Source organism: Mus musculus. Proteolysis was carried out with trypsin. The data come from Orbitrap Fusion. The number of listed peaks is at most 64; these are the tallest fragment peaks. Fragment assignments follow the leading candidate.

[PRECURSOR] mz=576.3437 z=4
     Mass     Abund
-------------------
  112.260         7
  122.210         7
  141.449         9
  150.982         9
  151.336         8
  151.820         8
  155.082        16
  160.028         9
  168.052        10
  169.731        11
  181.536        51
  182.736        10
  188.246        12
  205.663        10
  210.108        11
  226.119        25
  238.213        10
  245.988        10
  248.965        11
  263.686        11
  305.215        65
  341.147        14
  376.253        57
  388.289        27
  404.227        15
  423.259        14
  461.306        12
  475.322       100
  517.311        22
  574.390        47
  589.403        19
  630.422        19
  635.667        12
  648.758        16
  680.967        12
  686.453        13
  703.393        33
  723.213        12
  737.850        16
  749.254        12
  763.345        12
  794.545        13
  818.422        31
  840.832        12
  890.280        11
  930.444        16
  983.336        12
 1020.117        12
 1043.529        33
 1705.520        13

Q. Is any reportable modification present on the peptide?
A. Yes, as follows: a TMTpro tag on the N-terminus and a TMTpro tag on K7.

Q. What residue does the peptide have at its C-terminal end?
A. R, that is, arginine.

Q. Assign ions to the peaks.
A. y4 = 404.23 | y5 = 517.31 | y6 = 703.39 | y7 = 818.42 | y9 = 1043.53 | b1 = 376.25 | b2 = 475.32 | b3 = 574.39 | b7++ = 630.42 | int. PQD = 341.15 | int. GVK[+304.2071] = 589.40 | int. PGVK[+304.2071] = 686.45 | whole tag = 305.22

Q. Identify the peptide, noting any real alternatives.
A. [+304.2071]-AVVPGVK[+304.2071]PQDWISAAR
Confidence: near certain, 99%

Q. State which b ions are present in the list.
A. b1, b2, b3 and b7.